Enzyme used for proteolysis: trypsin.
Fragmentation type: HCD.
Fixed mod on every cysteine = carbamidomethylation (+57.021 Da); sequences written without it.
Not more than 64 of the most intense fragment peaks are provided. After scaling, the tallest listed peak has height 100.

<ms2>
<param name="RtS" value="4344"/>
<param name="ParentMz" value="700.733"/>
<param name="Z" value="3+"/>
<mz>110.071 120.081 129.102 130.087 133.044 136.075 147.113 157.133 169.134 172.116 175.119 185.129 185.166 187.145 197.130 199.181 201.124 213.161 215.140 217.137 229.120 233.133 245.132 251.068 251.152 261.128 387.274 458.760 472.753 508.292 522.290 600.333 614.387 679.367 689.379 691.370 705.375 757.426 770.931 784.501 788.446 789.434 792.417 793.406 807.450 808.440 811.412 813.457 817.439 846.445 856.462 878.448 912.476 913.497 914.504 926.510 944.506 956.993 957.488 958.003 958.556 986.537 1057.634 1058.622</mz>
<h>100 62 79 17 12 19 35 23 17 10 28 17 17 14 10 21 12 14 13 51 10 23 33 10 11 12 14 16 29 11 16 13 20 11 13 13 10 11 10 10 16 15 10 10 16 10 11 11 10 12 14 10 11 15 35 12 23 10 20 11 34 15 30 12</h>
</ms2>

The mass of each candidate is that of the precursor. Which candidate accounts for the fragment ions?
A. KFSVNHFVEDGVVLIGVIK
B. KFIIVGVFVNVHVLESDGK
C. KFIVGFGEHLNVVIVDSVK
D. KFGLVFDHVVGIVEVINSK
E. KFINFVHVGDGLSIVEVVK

Best fit: D

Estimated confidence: 0.99
Peak assignments:
110.071	Imm-H
120.081	Imm-F
129.102	y1-H2O
130.087	y1-NH3
147.113	y1
472.753	b8++
522.290	b9++
600.333	b11++
689.379	y6
770.931	b14++
788.446	y7
789.434	b7-H2O
807.450	b7
944.506	b8
958.556	y9
986.537	y18++
1057.634	y10